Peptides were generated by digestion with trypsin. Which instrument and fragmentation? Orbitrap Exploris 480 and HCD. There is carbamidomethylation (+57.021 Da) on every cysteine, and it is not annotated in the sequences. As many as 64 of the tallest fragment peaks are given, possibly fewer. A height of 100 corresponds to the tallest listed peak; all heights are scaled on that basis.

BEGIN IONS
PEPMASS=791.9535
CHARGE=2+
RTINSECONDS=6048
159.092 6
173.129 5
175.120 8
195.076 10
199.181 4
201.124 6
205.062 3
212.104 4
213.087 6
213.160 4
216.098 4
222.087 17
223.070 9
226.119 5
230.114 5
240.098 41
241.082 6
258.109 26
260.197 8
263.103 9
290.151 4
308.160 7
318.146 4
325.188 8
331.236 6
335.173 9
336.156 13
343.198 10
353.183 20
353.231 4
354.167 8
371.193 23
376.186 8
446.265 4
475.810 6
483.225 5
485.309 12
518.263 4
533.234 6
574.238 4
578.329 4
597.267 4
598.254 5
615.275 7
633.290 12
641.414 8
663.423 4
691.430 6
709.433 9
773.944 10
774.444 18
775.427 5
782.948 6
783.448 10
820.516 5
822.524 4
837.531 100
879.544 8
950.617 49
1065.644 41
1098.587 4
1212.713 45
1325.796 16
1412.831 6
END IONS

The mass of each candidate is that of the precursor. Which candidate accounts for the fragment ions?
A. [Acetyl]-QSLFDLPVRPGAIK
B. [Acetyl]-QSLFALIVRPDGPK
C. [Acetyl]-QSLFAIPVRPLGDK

A ([Acetyl]-QSLFDLPVRPGAIK).

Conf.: 90%
Identified fragments:
- 173.13: internal SL-CO
- 201.12: internal SL
- 226.12: internal PGA
- 230.11: a2
- 240.10: b2-H2O
- 241.08: b2-NH3
- 258.11: b2
- 260.20: y2
- 263.10: internal FD
- 331.24: y3
- 343.20: a3
- 353.18: b3-H2O
- 353.23: internal PVR
- 354.17: b3-NH3
- 371.19: b3
- 376.19: internal LFD
- 475.81: y9 2+
- 485.31: y5
- 518.26: b4
- 615.28: b5-H2O
- 633.29: b5
- 641.41: y6
- 782.95: prec-H2O 2+
- 783.45: prec-H2O 2+ isotope
- 837.53: y8
- 950.62: y9
- 1065.64: y10
- 1098.59: b9
- 1212.71: y11
- 1325.80: y12
- 1412.83: y13